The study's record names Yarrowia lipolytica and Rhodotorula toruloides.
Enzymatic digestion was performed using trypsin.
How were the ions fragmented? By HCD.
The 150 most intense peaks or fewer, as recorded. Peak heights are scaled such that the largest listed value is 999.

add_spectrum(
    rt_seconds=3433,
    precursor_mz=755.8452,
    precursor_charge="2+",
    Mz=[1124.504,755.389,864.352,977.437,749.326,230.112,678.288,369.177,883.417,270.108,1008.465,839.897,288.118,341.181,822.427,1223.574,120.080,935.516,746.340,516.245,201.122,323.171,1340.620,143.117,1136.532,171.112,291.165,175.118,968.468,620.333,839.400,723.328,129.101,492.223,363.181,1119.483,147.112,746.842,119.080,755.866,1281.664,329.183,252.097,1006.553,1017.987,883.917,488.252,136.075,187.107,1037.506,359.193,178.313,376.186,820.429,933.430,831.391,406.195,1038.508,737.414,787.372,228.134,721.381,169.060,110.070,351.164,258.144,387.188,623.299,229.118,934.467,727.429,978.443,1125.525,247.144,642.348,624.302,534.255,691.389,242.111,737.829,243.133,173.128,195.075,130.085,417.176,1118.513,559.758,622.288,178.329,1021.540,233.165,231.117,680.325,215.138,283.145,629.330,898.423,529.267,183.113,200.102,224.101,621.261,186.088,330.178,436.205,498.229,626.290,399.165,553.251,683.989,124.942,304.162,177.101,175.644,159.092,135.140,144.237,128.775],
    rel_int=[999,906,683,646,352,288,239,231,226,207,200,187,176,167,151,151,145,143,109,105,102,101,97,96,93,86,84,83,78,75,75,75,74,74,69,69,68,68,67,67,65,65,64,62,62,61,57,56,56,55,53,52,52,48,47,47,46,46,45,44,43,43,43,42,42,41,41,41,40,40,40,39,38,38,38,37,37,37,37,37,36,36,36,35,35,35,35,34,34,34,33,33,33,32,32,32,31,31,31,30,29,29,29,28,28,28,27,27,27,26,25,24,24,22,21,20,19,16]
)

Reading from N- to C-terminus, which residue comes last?
R (arginine).

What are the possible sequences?
EGTVFLDAGEEGMR (99%)

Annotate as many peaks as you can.
immonium F: 120.080
b2-H2O: 169.060
internal TV-CO: 173.128
y1: 175.118
internal TV-H2O: 183.113
internal TV: 201.122
internal LD: 229.118
internal VF: 247.144
internal GTV: 258.144
b3-H2O: 270.108
b3: 288.118
a4: 359.193
y3: 363.181
b4-H2O: 369.177
internal FLD: 376.186
b4: 387.188
y4: 492.223
b5-H2O: 516.245
b5: 534.255
y5: 621.261
b6-H2O: 629.330
y6: 678.288
y7: 749.326
y8: 864.352
y9: 977.437
y9 isotope: 978.443
y10: 1124.504
y11: 1223.574
Probably mixed in: TQVAVSPNSNEVHIYAFDGSK [z=3] - y1 147.112, b2 230.112, y3 291.165, b3 329.183, y4 406.195, y6 624.302, y9 1037.506